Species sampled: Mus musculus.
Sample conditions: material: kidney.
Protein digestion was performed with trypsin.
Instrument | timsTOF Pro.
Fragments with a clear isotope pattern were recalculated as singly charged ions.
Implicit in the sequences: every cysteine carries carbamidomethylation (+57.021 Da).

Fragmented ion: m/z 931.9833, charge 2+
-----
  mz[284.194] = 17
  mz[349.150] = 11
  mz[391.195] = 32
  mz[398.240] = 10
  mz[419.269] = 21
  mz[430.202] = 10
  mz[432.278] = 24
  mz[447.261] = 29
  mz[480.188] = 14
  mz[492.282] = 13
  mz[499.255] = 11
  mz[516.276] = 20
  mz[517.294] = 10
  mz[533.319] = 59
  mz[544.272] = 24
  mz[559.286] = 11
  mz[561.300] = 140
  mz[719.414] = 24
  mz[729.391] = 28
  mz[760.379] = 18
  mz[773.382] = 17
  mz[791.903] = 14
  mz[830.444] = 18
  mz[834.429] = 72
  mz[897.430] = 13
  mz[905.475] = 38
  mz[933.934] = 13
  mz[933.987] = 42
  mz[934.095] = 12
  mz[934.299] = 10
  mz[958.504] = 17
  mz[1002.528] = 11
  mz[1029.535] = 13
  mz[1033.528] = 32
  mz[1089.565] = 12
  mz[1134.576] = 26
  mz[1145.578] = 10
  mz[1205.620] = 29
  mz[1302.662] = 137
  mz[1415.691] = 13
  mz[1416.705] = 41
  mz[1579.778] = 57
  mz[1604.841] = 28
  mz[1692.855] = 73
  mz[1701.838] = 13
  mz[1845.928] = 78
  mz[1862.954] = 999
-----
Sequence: AVIYNPATQADWTAK[+86.0368]K (0.90)
Formula: C85H131N21O26 | Monoisotopic mass: 1861.9574 Da | Share of listed intensity explained: 82% | Protein: Myosin-10 (Myh10, Q61879) | Precursor neutral mass: 1861.952 Da
Marked peaks:
b3: 284.194
int. IYN: 391.195
y3: 432.278
b4: 447.261
y4: 533.319
b5-NH3: 544.272
y9-NH3 2+: 559.286
b5: 561.300
y5: 719.414
b7: 729.391
b8: 830.444
y6: 834.429
y7: 905.475
b9: 958.504
b10: 1029.535
y8: 1033.528
y9: 1134.576
y10: 1205.620
y11: 1302.662
y12: 1416.705
y13: 1579.778
y14: 1692.855
precursor: 1862.954